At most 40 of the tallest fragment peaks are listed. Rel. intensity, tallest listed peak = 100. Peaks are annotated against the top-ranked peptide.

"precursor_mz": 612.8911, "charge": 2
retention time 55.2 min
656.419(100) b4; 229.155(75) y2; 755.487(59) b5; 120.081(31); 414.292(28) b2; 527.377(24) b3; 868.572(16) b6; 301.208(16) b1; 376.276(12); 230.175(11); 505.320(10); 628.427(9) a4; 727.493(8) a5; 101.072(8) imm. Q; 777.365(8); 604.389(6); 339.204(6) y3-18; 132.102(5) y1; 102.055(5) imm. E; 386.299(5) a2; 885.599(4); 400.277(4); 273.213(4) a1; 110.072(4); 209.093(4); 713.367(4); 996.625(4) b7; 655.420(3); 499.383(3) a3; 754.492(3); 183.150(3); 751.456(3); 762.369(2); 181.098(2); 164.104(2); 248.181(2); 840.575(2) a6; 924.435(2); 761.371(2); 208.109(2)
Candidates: {"[+229.1629]-ALIEVLQPL": "99%"}
Chemical formula: C55[13C]4H102N11[15N]O15
Theoretical neutral mass: 1223.7692 Da
Share of listed intensity explained: 75%
Taxon: Homo sapiens
Neutral mass: 1223.768 Da
Residues the ladder does not order: none

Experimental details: Organism(s): Homo sapiens. Sample conditions: run type: fraction series; material: synovial tissue; mixed groups: rheumatoid arthritis pools and osteoarthritis pools; extract: high pH reversed-phase peptide fraction. Digestion enzyme: trypsin. Instrument: Q Exactive, HCD.